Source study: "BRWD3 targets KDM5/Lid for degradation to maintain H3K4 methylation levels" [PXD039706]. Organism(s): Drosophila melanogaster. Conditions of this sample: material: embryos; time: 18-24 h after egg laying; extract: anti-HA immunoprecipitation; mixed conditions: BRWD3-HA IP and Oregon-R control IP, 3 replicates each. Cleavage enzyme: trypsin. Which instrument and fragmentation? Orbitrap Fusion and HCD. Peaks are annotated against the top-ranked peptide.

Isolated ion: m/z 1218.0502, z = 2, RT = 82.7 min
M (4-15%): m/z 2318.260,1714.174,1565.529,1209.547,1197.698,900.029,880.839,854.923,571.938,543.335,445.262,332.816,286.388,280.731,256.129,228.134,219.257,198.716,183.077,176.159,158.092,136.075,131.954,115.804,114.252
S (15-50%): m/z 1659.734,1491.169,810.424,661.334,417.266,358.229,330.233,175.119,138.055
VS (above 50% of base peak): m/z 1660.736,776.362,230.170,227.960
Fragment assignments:
136.075,imm. Y
158.092,y1-NH3
175.119,y1
230.170,tag ion
330.233,a1
358.229,b1
417.266,a2
445.262,b2
661.334,b4
776.362,b5
810.424,y6
1209.547,parent-NH3++
1659.734,y12
Peptide: [TMT6plex]-QSSEDPNWC[Carbamidomethyl]YENFINFR (probable)
Modified residues: a TMT 6/10/11-plex tag on the N-terminus and carbamidomethylation on C9
Molecular formula: C105[13C]4H152N27[15N]O34S
Theoretical neutral mass: 2434.0851 Da
Error: +0.3 ppm
Explained intensity: 47%
Protein match: ATP-dependent RNA helicase DHX15 homolog (Dhx15, Q7K3M5)
Organism: Drosophila melanogaster
Precursor neutral mass: 2434.086 Da
Residues the ladder does not order: S3-E4, P6-E11, N12-F16